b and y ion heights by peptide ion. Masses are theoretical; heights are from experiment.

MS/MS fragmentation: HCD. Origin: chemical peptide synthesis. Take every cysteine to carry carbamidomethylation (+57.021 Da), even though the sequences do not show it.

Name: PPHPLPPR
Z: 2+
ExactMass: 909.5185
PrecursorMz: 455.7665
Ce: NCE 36
ions:
- [175.119, 97, "y1"]
- [195.113, 42, "b2"]
- [272.172, 23, "y2"]
- [290.184, 37, "y5++"]
- [332.172, 27, "b3"]
- [358.714, 75, "y6++"]
- [369.224, 236, "y3"]
- [407.240, 8, "y7++"]
- [429.224, 8, "b4"]
- [482.309, 64, "y4"]
- [542.309, 25, "b5"]
- [579.361, 999, "y5"]
- [716.420, 121, "y6"]
- [813.473, 69, "y7"]

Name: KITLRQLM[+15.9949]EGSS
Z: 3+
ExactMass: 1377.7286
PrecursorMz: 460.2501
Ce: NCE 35
ions:
- [106.050, 999, "y1"]
- [193.082, 247, "y2"]
- [242.186, 101, "b2"]
- [306.713, 14, "b5++"]
- [343.234, 13, "b3"]
- [370.742, 80, "b6++"]
- [427.285, 260, "b7++"]
- [456.318, 14, "b4"]
- [500.802, 315, "b8++"]
- [565.324, 144, "b9++"]
- [593.834, 137, "b10++"]
- [625.824, 34, "y11++"]
- [637.350, 40, "b11++"]
- [740.478, 28, "b6"]
- [853.562, 34, "b7"]

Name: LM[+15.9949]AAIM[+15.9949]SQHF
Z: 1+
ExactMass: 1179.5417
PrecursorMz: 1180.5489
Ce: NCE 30
ions:
- [261.127, 154, "b2"]
- [303.145, 999, "y2"]
- [332.164, 321, "b3"]
- [403.201, 606, "b4"]
- [431.204, 197, "y3"]
- [516.285, 309, "b5"]
- [518.236, 856, "y4"]
- [663.320, 118, "b6"]
- [665.271, 746, "y5"]
- [778.355, 258, "y6"]
- [849.392, 170, "y7"]
- [878.411, 112, "b8"]
- [920.429, 207, "y8"]
- [1015.470, 193, "b9"]

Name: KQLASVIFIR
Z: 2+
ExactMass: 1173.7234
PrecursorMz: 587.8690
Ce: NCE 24
ions:
- [175.119, 106, "y1"]
- [257.161, 138, "b2"]
- [288.203, 36, "y2"]
- [370.245, 177, "b3"]
- [435.271, 121, "y3"]
- [441.282, 119, "b4"]
- [523.821, 197, "y9++"]
- [528.314, 35, "b5"]
- [548.355, 168, "y4"]
- [627.382, 57, "b6"]
- [647.424, 110, "y5"]
- [734.456, 328, "y6"]
- [740.466, 45, "b7"]
- [805.493, 508, "y7"]
- [887.535, 31, "b8"]
- [918.577, 999, "y8"]
- [1000.619, 46, "b9"]
- [1046.636, 914, "y9"]

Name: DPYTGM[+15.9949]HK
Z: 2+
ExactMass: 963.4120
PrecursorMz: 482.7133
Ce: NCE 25
ions:
- [147.113, 101, "y1"]
- [213.087, 168, "b2"]
- [284.172, 41, "y2"]
- [376.150, 103, "b3"]
- [376.673, 190, "y6++"]
- [425.200, 999, "y7++"]
- [477.198, 67, "b4"]
- [488.229, 227, "y4"]
- [589.276, 428, "y5"]
- [752.340, 316, "y6"]
- [849.392, 82, "y7"]

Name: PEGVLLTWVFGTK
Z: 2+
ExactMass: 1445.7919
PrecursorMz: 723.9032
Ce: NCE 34
ions:
- [147.113, 251, "y1"]
- [227.103, 770, "b2"]
- [248.160, 102, "y2"]
- [284.124, 999, "b3"]
- [305.182, 253, "y3"]
- [383.193, 658, "b4"]
- [452.250, 666, "y4"]
- [496.277, 242, "b5"]
- [551.319, 264, "y5"]
- [609.361, 91, "b6"]
- [710.408, 32, "b7"]
- [737.398, 278, "y6"]
- [838.446, 444, "y7"]
- [896.488, 32, "b8"]
- [951.530, 396, "y8"]
- [1064.614, 482, "y9"]
- [1163.682, 67, "y10"]
- [1220.704, 370, "y11"]
- [1349.746, 171, "y12"]

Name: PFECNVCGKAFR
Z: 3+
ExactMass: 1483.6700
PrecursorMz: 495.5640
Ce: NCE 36
ions:
- [175.119, 312, "y1"]
- [245.128, 189, "b2"]
- [322.187, 131, "y2"]
- [369.689, 105, "y6++"]
- [374.171, 122, "b3"]
- [393.224, 390, "y3"]
- [419.224, 54, "y7++"]
- [521.319, 111, "y4"]
- [534.202, 86, "b4"]
- [556.260, 132, "y9++"]
- [578.341, 639, "y5"]
- [620.782, 45, "y10++"]
- [648.245, 133, "b5"]
- [694.316, 47, "y11++"]
- [738.372, 999, "y6"]
- [747.313, 21, "b6"]
- [837.440, 278, "y7"]
- [951.483, 301, "y8"]
- [1111.514, 196, "y9"]

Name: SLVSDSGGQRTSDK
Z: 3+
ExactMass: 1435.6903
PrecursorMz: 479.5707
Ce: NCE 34
ions:
- [147.113, 170, "y1"]
- [201.123, 531, "b2"]
- [262.140, 76, "y2"]
- [300.192, 34, "b3"]
- [349.172, 43, "y3"]
- [396.204, 28, "y7++"]
- [424.715, 96, "y8++"]
- [450.219, 91, "y4"]
- [468.231, 582, "y9++"]
- [525.744, 291, "y10++"]
- [569.260, 999, "y11++"]
- [588.286, 14, "b12++"]
- [606.321, 53, "y5"]
- [618.794, 609, "y12++"]
- [646.304, 8, "b7"]
- [675.336, 9, "y13++"]
- [703.326, 9, "b8"]
- [734.379, 35, "y6"]
- [791.401, 93, "y7"]
- [848.422, 190, "y8"]
- [935.454, 222, "y9"]
- [1050.481, 149, "y10"]
- [1137.513, 117, "y11"]

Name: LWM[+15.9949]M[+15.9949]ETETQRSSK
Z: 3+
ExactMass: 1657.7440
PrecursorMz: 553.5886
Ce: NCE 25
ions:
- [147.113, 10, "y1"]
- [234.145, 4, "y2"]
- [300.171, 161, "b2"]
- [321.177, 4, "y3"]
- [353.696, 24, "y6++"]
- [418.217, 4, "y7++"]
- [447.206, 22, "b3"]
- [468.741, 33, "y8++"]
- [477.278, 4, "y4"]
- [533.262, 22, "y9++"]
- [605.337, 9, "y5"]
- [606.780, 146, "y10++"]
- [669.794, 3, "b10++"]
- [680.298, 999, "y11++"]
- [706.384, 17, "y6"]
- [723.284, 8, "b5"]
- [756.827, 3, "b12++"]
- [773.337, 335, "y12++"]
- [824.332, 4, "b6"]
- [835.427, 10, "y7"]
- [936.474, 7, "y8"]
- [953.374, 3, "b7"]
- [1065.517, 4, "y9"]

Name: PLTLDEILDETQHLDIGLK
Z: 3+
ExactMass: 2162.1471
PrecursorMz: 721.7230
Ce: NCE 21
ions:
- [147.113, 34, "y1"]
- [211.144, 393, "b2"]
- [312.192, 116, "b3"]
- [398.240, 39, "y7++"]
- [425.276, 55, "b4"]
- [430.302, 151, "y4"]
- [540.303, 53, "b5"]
- [577.314, 86, "y10++"]
- [669.345, 34, "b6"]
- [691.370, 84, "y12++"]
- [747.912, 87, "y13++"]
- [753.378, 36, "b13++"]
- [782.429, 37, "b7"]
- [795.472, 65, "y7"]
- [812.433, 127, "y14++"]
- [867.433, 206, "b15++"]
- [869.947, 221, "y15++"]
- [926.489, 171, "y16++"]
- [977.012, 999, "y17++"]
- [1033.554, 118, "y18++"]